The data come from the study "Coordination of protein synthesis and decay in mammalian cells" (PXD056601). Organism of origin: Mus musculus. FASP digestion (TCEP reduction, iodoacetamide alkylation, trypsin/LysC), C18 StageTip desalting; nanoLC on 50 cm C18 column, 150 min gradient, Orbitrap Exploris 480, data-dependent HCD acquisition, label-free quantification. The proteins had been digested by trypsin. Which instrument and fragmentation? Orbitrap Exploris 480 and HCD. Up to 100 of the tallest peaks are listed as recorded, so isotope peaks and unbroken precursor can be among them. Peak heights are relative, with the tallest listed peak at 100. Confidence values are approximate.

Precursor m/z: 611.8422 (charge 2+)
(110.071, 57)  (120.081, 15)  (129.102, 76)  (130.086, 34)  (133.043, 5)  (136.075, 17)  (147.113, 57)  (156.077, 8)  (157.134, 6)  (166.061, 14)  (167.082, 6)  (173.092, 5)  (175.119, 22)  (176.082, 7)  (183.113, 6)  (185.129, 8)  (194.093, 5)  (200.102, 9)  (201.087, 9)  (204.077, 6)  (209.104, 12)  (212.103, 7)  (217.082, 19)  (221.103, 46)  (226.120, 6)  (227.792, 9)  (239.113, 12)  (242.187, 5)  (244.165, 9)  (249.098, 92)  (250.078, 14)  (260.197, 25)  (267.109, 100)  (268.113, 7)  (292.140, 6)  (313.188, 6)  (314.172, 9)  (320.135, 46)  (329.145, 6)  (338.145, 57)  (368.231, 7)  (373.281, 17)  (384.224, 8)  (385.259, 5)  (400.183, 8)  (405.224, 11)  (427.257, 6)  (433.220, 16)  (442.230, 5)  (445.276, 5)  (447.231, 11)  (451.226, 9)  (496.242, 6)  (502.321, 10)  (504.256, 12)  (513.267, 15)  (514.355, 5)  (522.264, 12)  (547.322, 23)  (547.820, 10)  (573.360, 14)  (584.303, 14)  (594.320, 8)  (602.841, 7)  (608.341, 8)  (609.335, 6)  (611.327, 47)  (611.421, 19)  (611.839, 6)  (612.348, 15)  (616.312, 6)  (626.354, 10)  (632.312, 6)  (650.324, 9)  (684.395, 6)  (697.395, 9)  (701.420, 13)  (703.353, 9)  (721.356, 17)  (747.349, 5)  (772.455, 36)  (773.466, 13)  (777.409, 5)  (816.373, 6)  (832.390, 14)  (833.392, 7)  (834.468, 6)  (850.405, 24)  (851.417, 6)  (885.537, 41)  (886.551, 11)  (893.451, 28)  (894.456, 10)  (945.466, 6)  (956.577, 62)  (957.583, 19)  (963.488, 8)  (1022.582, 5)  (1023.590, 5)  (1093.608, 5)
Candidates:
* EHALAQAELLK	almost certain
Precursor error: -1.5 ppm | Matched intensity: 66% | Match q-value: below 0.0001 | Taxon: Mus musculus | Precursor neutral mass: 1221.670 Da | Order not shown by the fragments: none
What each peak is: {"267.109": "b2+", "249.098": "b2-H2O+", "129.102": "y1-H2O+", "956.577": "y9+", "338.145": "b3+", "110.071": "immonium H", "147.113": "y1+", "320.135": "b3-H2O+", "885.537": "y8+", "772.455": "y7+", "130.086": "y1-NH3+", "260.197": "y2+", "850.405": "b8+", "547.322": "y10++", "957.583": "y9+ isotope", "373.281": "y3+", "721.356": "b7+", "433.220": "b4-H2O+", "832.390": "b8-H2O+", "573.360": "y5+", "701.420": "y6+", "239.113": "a2+", "522.264": "b5+", "504.256": "b5-H2O+", "209.104": "internal HA", "502.321": "y4+", "547.820": "y10++ isotope", "451.226": "b4+", "650.324": "b6+", "200.102": "internal AQ", "201.087": "internal AE", "314.172": "internal AEL", "703.353": "b7-H2O+", "384.224": "internal ALAQ", "400.183": "internal AQAE", "963.488": "b9+", "185.129": "internal AL", "833.392": "b8-H2O+ isotope", "268.113": "b2+ isotope", "602.841": "precursor-H2O++", "611.839": "precursor++", "329.145": "internal QAE", "157.134": "internal AL-CO", "632.312": "b6-H2O+", "684.395": "y6-NH3+", "427.257": "internal AELL", "313.188": "internal LAQ", "173.092": "internal AE-CO", "242.187": "y2-H2O+", "442.230": "internal QAEL"}